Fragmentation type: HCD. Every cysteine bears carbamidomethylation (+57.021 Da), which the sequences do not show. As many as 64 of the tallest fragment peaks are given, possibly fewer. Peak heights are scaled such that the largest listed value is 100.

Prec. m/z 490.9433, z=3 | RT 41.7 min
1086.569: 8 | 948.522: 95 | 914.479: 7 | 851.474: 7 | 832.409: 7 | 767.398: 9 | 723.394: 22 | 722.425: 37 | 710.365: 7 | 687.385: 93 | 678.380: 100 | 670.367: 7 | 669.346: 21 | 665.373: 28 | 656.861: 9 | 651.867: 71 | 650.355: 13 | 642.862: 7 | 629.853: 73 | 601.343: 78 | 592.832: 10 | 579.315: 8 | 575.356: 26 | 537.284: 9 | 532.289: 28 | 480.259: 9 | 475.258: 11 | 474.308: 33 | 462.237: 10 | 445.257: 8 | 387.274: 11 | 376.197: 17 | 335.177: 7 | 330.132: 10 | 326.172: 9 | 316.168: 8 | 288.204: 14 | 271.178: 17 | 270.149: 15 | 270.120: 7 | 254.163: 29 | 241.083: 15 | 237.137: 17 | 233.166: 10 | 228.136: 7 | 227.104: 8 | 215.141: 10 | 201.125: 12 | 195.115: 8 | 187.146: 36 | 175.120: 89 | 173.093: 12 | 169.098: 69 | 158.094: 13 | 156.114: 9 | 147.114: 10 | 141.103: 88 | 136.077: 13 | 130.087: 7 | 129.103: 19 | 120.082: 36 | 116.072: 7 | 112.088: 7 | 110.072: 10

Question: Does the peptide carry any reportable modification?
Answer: No modification to report.

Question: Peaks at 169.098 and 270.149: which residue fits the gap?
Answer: Observed 101.051, residue mass 101.048, matched to threonine (T).

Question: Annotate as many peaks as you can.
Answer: y1 = 175.120; y2 = 288.204; y3 = 387.274; y4 = 474.308; y5 = 575.356; y6 = 722.425; y7 = 851.474; y8 = 948.522; y10^2 = 601.343; y11^2 = 651.867; y12^2 = 687.385; b2 = 169.098; b3 = 270.149; y1-17 = 158.094; y2-17 = 271.178; y10-17^2 = 592.832; y11-18^2 = 642.862; y12-18^2 = 678.380; a2 = 141.103; int. AT = 173.093; int. PE = 227.104; int. PR = 254.163; int. PRPE = 480.259; R-17 immonium = 112.088; F immonium = 120.082

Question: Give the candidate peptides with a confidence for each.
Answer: PATPRPEFTSVIR
ID confidence: near certain, 99%

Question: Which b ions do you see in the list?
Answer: b2 and b3.